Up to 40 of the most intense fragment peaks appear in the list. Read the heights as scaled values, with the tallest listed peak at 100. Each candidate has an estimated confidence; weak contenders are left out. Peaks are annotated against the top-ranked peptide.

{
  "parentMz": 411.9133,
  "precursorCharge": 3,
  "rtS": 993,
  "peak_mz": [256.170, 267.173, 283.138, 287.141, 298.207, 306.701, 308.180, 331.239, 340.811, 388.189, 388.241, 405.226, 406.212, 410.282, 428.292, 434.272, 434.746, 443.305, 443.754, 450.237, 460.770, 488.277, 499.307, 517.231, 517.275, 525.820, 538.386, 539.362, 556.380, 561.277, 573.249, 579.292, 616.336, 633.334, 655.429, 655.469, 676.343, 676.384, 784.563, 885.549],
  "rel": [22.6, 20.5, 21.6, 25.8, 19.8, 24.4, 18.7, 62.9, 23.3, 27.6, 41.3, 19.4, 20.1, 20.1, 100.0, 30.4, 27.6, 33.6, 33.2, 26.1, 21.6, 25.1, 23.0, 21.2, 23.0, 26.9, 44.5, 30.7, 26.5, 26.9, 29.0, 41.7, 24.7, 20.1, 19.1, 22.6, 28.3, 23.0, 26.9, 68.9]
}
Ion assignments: y3 +ALK (331.239) | y4 +P (428.292) | y5 +K (556.380) | y6 +V (655.469) | y8 +TE (885.549) | b3 +(cam)-KYT (450.237) | b4 +E (579.292) | y4-H2O (410.282) | y5-NH3 (539.362) | y8-H2O++ (434.272) | b4-H2O (561.277)
Putative peptide: (cam)-KYTEVKPALK
Match probability: 0.45
Alternatives: K(cam)YTEVKPALK, probability 0.25
Localization is not certain.

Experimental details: In terms of species, the sample is from Arabidopsis thaliana. Cleaved with trypsin. Fragment spectra were generated by CID and measured on timsTOF Pro.